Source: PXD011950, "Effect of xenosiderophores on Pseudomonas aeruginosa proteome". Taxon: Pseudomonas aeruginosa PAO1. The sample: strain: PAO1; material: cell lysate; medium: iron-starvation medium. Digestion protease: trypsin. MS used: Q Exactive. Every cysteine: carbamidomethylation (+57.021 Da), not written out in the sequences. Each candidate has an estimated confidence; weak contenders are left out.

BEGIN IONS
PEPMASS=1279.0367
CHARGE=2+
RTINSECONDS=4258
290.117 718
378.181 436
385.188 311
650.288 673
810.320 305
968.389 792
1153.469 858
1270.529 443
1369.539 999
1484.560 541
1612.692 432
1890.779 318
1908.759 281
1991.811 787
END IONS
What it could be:
1. GMTLYTYDKDSEGQSACSGQCAK: almost certain, 99%
Theoretical neutral mass: 2556.0567 Da; Precursor error: +0.8 ppm; Bond coverage: 11 of 22; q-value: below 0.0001; Taxon: Pseudomonas aeruginosa; Order not shown by the fragments: G1-T3, L4-Y5, Y7-D8, S11-E12, G13-Q14, S15-A16, S18-Q20, C21-K23
Fragment ions: y3 = 378.181 | y6 = 650.288 | y7 = 810.320 | y9 = 968.389 | y11 = 1153.469 | y13 = 1369.539 | y14 = 1484.560 | y15 = 1612.692 | y17 = 1890.779 | y18 = 1991.811 | b3 = 290.117 | b4-H2O = 385.188 | precursor-NH3²⁺ = 1270.529